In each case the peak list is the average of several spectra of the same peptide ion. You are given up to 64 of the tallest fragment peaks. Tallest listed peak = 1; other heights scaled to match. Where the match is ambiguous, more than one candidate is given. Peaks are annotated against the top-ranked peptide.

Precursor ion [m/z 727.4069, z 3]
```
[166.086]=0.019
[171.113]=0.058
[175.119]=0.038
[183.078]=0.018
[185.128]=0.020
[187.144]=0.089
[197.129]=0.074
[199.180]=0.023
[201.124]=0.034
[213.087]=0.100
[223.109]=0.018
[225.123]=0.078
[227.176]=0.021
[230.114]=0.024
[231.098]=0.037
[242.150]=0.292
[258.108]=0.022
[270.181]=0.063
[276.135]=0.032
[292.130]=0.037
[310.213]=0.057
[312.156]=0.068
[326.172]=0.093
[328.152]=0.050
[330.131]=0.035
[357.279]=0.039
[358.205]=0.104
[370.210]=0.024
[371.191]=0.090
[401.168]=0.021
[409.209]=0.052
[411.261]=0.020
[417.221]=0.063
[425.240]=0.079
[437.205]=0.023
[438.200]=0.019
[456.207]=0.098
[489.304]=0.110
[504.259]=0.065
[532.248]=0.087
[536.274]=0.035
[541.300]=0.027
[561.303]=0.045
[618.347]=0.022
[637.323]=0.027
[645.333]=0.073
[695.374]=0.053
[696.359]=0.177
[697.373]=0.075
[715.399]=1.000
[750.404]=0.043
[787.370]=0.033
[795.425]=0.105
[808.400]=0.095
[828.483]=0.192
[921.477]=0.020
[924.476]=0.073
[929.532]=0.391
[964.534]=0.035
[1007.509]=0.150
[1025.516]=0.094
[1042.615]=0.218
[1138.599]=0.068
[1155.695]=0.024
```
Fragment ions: y4 489.30, y5 +E 618.35, y6 +P 715.40, y6²⁺ 358.21, y7 +L 828.48, y8 +T 929.53, y9 +I 1042.62, y10 +L 1155.70, b2 +LQ 242.15, b3 +Q[+0.9840] 371.19, b6 +PDI 696.36, b7 +V 795.43, b8 +E 924.48, b9 +T 1025.52, b10 +L 1138.60, b2-NH3 225.12, b9-H2O 1007.51, LI-CO internal 199.18, PD internal 213.09, LI internal 227.18, TQ internal 230.11, ET internal 231.10, QQ[+0.9840] internal 258.11, PDI internal 326.17, PET internal 328.15, PDIV internal 425.24, PETQ internal 456.21, b6 iso1 697.37
Top hit: LQQ[+0.9840]PDIVETLITLPETQLK [0.98]
Monoisotopic mass: 2179.1988 Da | Explained intensity: 71% | Bonds covered: 12 of 18 | From protein: PTS system galactitol-specific EIIA component (gatA, P69828) | Residues: 120-138 | Residues whose order the peaks leave open: L1-Q2, P4-I6, T16-K19

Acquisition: The sample was sourced from Escherichia coli. Precursor fragmentation: HCD.